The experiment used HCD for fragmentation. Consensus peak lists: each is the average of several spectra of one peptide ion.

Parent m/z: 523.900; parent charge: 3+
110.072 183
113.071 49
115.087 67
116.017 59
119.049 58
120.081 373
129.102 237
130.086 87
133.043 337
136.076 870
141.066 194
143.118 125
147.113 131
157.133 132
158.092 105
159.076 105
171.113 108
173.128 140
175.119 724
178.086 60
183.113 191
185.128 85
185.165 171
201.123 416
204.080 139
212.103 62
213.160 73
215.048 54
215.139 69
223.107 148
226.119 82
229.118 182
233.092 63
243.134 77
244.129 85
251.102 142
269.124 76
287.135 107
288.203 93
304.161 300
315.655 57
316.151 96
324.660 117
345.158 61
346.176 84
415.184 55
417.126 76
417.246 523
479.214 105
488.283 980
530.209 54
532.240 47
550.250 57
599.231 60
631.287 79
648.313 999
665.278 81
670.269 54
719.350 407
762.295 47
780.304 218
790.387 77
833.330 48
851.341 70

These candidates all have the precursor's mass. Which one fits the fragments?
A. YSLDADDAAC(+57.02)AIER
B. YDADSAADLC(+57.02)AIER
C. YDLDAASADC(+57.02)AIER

Candidate A: YSLDADDAAC(+57.02)AIER. b and y ions that find a matching peak: 14 for A, 6 for B and 7 for C.

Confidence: 99%
Fragment matches: immonium C(cam) (133.043), immonium Y (136.076), int AI-28 (157.133), y1-17 (158.092), int SL-28 (173.128), y1 (175.119), int SL-18 (183.113), int AI (185.128), int SL (201.123), int IE-28 (215.139), a2 (223.107), int LD (229.118), b2-18 (233.092), int IE (243.134), b2 (251.102), y2-17 (287.135), y2 (304.161), y5-18(2+) (315.655), y5-17(2+) (316.151), y5(2+) (324.660), int C(+57.02)AI (345.158), b3-18 (346.176), int LDAD (415.184), int DADD (417.126), y3 (417.246), b4 (479.214), y4 (488.283), b5-18 (532.240), b5 (550.250), y5-17 (631.287), y5 (648.313), b6 (665.278), y6 (719.350), b7-18 (762.295), b7 (780.304), y7 (790.387), b8-18 (833.330), b8 (851.341)